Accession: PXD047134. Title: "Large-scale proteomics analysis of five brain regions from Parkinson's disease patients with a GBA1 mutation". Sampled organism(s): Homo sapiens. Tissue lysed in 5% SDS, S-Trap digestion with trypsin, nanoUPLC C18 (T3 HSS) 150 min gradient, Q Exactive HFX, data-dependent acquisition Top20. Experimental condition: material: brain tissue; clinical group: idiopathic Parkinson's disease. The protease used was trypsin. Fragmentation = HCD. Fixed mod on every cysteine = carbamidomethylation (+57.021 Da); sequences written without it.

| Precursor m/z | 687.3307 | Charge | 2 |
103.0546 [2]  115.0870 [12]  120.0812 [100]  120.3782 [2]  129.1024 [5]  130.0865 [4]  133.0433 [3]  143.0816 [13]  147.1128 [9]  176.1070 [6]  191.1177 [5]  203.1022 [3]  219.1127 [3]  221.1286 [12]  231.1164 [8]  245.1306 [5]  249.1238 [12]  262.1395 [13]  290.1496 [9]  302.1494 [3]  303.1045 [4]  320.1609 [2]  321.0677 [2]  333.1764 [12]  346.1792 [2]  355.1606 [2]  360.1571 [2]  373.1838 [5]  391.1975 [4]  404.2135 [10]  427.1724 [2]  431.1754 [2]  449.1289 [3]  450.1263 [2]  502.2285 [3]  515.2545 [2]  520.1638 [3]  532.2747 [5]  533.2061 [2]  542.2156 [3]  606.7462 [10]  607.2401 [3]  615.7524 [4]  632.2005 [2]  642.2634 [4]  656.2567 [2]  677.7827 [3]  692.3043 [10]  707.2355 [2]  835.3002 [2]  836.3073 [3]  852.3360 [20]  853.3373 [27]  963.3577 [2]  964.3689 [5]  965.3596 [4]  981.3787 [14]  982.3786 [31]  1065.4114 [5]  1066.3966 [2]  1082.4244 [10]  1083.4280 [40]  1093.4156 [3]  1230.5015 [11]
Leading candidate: IMQSDDYFARK (confidence 85%)
Modifications: none | Formula: C60H92N16O19S | Error: +1.7 ppm | Cleavages seen: 4 of 10 | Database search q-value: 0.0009 | Source protein: Signal-induced proliferation-associated 1-like protein 2 (SIPA1L2, Q9P2F8) | Position in protein: 27-37 | Organism: Homo sapiens | Observed mass: 1372.647 Da
Fragment annotation: 120.0812 [imm(F)] | 129.1024 [y1-H2O] | 130.0865 [y1-NH3] | 147.1128 [y1] | 245.1306 [b2] | 373.1838 [b3] | 391.1975 [y6-H2O^2+] | 836.3073 [b7-NH3] | 853.3373 [b7] | 982.3786 [b8-H2O]